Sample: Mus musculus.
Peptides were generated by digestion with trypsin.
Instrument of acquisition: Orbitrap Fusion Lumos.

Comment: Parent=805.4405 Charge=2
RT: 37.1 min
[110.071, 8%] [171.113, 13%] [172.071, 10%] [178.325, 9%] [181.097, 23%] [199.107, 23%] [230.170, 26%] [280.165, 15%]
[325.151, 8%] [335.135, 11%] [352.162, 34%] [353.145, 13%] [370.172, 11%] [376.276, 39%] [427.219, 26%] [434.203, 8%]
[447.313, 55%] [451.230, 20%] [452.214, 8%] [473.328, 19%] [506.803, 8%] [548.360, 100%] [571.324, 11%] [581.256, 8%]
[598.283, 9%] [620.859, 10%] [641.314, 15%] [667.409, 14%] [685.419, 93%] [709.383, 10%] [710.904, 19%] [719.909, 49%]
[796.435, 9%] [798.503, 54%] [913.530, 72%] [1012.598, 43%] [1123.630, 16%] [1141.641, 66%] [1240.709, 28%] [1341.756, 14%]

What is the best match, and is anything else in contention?
GNPTVEVDLHTAK[+229.1629]
Match probability: 0.99

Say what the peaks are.
110.071 (Imm-H), 171.113 (int. PT-CO), 172.071 (b2), 181.097 (int. PT-H2O), 199.107 (int. PT), 230.170 (whole tag), 352.162 (b4-H2O), 353.145 (b4-NH3), 370.172 (b4), 376.276 (y1), 427.219 (int. PTVE), 447.313 (y2), 451.230 (b5-H2O), 452.214 (b5-NH3), 506.803 (y7(2+)), 548.360 (y3), 571.324 (y8(2+)), 581.256 (b6-NH3), 598.283 (b6), 620.859 (y9(2+)), 641.314 (int. PTVEVD), 667.409 (y4-H2O), 685.419 (y4), 710.904 (y11-H2O(2+)), 719.909 (y11(2+)), 796.435 (precursor-H2O(2+)), 798.503 (y5), 913.530 (y6), 1012.598 (y7), 1123.630 (y8-H2O), 1141.641 (y8), 1240.709 (y9), 1341.756 (y10)

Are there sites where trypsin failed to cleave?
Missed sites: 0.

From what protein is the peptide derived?
Beta-enolase (Eno3, P21550), residues 16 to 28.

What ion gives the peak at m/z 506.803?
It is y7(2+) at m/z 506.803: the last 7 residues (VDLHTAK), charge 2+.